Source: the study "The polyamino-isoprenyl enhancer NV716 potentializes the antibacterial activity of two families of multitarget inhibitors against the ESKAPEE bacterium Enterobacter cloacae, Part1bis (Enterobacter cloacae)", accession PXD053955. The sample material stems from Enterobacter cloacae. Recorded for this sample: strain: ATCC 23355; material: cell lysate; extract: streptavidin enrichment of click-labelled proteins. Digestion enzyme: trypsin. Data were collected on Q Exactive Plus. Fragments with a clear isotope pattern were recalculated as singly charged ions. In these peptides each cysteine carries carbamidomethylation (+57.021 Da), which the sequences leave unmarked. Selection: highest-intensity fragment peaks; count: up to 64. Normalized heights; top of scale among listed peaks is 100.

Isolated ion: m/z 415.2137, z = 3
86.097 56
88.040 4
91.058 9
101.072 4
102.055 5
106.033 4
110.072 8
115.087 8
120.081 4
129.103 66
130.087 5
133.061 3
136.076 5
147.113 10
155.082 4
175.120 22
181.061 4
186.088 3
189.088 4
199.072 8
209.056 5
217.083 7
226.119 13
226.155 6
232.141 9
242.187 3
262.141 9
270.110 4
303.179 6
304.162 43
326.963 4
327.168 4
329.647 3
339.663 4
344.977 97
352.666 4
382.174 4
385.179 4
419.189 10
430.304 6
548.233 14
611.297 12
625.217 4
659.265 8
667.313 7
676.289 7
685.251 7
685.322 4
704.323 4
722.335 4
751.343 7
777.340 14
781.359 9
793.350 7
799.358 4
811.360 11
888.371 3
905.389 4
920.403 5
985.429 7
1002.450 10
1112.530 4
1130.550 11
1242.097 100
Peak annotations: 175.120: y1 +R | 304.162: y2 +E | 419.189: y3 +D | 548.233: y4 +E | 676.289: y5 +Q | 777.340: y6 +T | 905.389: y7 +Q | 1002.450: y8 +P | 1130.550: y9 +K | 242.187: b2 +LK | 659.265: y5-NH3 | 329.647: y5-H2O^2 | 888.371: y7-NH3 | 985.429: y8-NH3 | 1112.530: y9-H2O | 327.168: PQT internal | 86.097: immonium L/I | 88.040: immonium D | 101.072: immonium Q | 102.055: immonium E
Best match: LKPQTQEDER - confident
Formula: C51H86N16O20 | Bond coverage: 9 of 9 | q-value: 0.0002 | Protein match: UDP-N-acetylmuramate--L-alanine ligase (murC, A0A7H8U970) | Location: 480-489 | Taxon: Enterobacter cloacae | Precursor neutral mass: 1242.619 Da